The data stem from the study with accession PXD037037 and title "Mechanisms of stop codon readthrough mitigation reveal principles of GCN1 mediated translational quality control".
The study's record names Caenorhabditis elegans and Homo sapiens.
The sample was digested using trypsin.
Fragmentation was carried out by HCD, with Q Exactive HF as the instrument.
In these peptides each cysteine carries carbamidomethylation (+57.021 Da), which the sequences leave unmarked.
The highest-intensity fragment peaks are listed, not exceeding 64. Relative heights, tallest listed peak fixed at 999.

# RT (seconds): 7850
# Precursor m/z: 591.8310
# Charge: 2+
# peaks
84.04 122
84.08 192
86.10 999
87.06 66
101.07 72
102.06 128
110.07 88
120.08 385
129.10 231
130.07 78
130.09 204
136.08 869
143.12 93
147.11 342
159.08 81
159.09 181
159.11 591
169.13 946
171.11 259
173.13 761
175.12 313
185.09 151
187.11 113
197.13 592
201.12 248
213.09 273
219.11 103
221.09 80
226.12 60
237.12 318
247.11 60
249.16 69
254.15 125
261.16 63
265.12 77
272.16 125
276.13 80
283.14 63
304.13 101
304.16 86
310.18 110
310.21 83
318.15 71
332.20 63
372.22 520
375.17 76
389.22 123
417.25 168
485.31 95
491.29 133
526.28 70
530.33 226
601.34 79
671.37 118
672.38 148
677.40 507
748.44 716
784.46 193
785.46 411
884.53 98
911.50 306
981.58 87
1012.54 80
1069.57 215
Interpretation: LGTYAFLLER
Reliability: 99%
Calculated mass: 1181.6445 Da | Mass error: +2.5 ppm | Share of listed intensity explained: 40% | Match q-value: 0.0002 | Source protein: Mitochondrial 2-oxoglutarate/malate carrier protein (misc-1, P90992) | Neutral mass: 1181.647 Da | Residues whose order the peaks leave open: none
Fragment ions: y1 175.12 | y2 304.16 | y3 417.25 | y4 530.33 | y5 677.40 | y6 748.44 | y7 911.50 | y8 1012.54 | y9 1069.57 | b2 171.11 | b3 272.16 | y9-18(2+) 526.28 | b3-18 254.15 | a2 143.12 | internal AFL 332.20 | immonium E-18 84.04 | immonium L/I 86.10 | immonium E 102.06 | immonium F 120.08 | immonium Y 136.08